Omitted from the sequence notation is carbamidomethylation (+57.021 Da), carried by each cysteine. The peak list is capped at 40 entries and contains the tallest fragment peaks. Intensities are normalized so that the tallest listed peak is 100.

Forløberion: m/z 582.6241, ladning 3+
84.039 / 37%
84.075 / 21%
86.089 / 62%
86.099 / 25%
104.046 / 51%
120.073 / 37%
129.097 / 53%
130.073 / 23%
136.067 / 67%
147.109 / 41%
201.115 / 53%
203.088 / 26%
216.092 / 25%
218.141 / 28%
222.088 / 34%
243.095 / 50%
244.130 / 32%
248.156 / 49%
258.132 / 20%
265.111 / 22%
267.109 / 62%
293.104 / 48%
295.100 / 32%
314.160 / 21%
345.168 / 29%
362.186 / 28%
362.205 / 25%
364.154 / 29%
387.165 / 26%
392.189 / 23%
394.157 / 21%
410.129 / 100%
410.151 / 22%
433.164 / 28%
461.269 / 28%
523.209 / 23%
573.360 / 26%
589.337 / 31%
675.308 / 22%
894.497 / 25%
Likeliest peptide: MYDIVTEGTYEIIAK
Conf.: 30%
Other possibilities: MYDIVTEGTYELIAK 30%
Precursor neutral mass: 1744.850 Da
Fragment ions (best match): immonium L/I = 86.099; y5 = 573.360; y8 = 894.497

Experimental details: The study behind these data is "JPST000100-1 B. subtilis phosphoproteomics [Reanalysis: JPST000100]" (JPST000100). The sample analysed here came from Bacillus subtilis. The sample: extract: phosphopeptide enrichment. For digestion, trypsin was used. Which instrument? TripleTOF 5600.